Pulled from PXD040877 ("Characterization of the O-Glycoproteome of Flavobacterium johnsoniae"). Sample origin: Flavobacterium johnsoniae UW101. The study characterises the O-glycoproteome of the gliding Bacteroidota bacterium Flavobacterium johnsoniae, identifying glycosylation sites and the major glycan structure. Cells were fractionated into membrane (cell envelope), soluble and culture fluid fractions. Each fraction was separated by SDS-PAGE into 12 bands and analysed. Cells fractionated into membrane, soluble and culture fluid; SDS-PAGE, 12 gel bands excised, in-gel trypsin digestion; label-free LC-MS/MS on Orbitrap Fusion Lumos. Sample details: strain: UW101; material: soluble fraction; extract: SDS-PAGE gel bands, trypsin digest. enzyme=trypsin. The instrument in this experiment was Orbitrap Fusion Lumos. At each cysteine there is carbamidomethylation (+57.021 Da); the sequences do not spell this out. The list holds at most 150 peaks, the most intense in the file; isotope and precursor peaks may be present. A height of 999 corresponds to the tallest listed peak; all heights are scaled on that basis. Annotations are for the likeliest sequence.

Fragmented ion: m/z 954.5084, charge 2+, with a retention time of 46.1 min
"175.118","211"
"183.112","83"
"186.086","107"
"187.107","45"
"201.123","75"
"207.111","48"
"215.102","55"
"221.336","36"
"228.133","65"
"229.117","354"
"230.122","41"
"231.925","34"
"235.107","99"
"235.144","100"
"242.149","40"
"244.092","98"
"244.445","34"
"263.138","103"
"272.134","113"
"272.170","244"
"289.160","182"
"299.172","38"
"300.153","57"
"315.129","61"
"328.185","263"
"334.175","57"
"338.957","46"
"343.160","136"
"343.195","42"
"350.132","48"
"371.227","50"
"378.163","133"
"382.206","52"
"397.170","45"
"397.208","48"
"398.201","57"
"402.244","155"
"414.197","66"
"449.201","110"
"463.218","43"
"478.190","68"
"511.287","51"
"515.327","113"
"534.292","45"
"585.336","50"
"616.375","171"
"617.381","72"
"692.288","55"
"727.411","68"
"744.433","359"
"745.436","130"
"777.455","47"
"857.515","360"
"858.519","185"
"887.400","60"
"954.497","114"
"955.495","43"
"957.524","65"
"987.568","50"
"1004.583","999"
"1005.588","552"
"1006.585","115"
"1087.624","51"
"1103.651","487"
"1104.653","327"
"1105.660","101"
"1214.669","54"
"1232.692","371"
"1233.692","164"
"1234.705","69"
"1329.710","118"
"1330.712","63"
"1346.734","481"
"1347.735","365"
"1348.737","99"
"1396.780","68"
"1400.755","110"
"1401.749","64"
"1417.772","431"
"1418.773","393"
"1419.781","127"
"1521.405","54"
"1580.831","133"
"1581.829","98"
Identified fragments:
- 175.118: y1
- 289.160: y2
- 402.244: y3
- 515.327: y4
- 616.375: y5
- 744.433: y6
- 857.515: y7
- 1004.583: y8
- 1103.651: y9
- 1232.692: y10
- 1346.734: y11
- 1417.772: y12
- 1580.831: y13
- 229.117: b2
- 328.185: b3
- 272.134: y2-NH3
- 727.411: y6-NH3
- 1329.710: y11-NH3
- 1400.755: y12-NH3
- 201.123: a2
- 186.086: internal-AN
- 187.107: internal-DV-CO
- 207.111: internal-YA-CO
- 215.102: internal-DV
- 228.133: internal-IN
- 235.107: internal-YA
- 235.144: internal-VY-CO
- 242.149: internal-IQ
- 244.092: internal-NE
- 263.138: internal-VY
- 315.129: internal-ANE
- 334.175: internal-VYA
- 343.160: internal-NEV
- 343.195: internal-IQT
- 378.163: internal-DVY
- 414.197: internal-ANEV
- 449.201: internal-DVYA
- 478.190: internal-YANE
- 230.122: b2 isotope
- 617.381: y5 isotope
- 745.436: y6 isotope
- 858.519: y7 isotope
- 1005.588: y8 isotope
- 1006.585: y8 2nd isotope
- 1104.653: y9 isotope
- 1105.660: y9 2nd isotope
- 1233.692: y10 isotope
- 1234.705: y10 2nd isotope
- 1330.712: y11-NH3 isotope
- 1347.735: y11 isotope
- 1348.737: y11 2nd isotope
- 1401.749: y12-NH3 isotope
- 1418.773: y12 isotope
- 1419.781: y12 2nd isotope
- 1581.829: y13 isotope
Peptide: LDVYANEVFIQTLINR
Chance of being right: 0.99
Elemental formula: C87H138N22O26
Monoisotopic mass: 1907.0153 Da
Matched intensity: 85%
Cleavages seen: 14 of 15
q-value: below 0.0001
Neutral mass: 1907.002 Da
Residues the ladder does not order: L1-D2